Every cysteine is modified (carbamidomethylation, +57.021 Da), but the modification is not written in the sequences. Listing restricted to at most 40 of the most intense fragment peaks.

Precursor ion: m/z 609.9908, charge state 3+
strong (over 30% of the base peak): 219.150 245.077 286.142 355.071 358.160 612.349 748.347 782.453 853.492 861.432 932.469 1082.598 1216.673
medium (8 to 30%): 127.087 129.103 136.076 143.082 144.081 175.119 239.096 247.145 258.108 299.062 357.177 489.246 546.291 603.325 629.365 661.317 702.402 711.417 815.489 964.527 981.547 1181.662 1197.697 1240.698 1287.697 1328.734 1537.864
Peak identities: 612.349 [y5], 711.417 [y6 +V], 782.453 [y7 +A], 853.492 [y8 +A], 981.547 [y9 +Q], 1082.598 [y10 +T], 1181.662 [y11 +V], 1328.734 [y12 +F], 143.082 [b2 +AA], 258.108 [b3 +D], 129.103 [y1-H2O], 964.527 [y9-NH3], 358.160 [internal-DEL]
Assignment: AADELFVTQAAVSHQIK
Match confidence: 0.99
Next best: n/a
Chemical formula: C81H130N22O26; Monoisotopic mass: 1826.9527 Da; Precursor mass error: -1.1 ppm; Bond coverage: 10 of 16; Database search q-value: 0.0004; Observed mass: 1826.951 Da; Order not fixed by the main ion series: E4-L5, S13-K17

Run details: The sample was prepared from Enterobacter cloacae. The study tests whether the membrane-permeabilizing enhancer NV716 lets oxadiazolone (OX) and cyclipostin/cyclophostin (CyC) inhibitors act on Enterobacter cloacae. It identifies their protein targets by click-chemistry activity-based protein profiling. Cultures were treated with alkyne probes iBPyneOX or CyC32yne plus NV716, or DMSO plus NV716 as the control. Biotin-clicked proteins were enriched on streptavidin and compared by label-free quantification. Sample conditions: strain: ATCC 23355; material: cell lysate; extract: streptavidin enrichment of click-labelled proteins. Protein digestion was performed with trypsin. Instrument for these spectra: Q Exactive Plus. Processing: isotope clusters collapsed and converted to charge 1; other peaks left as measured.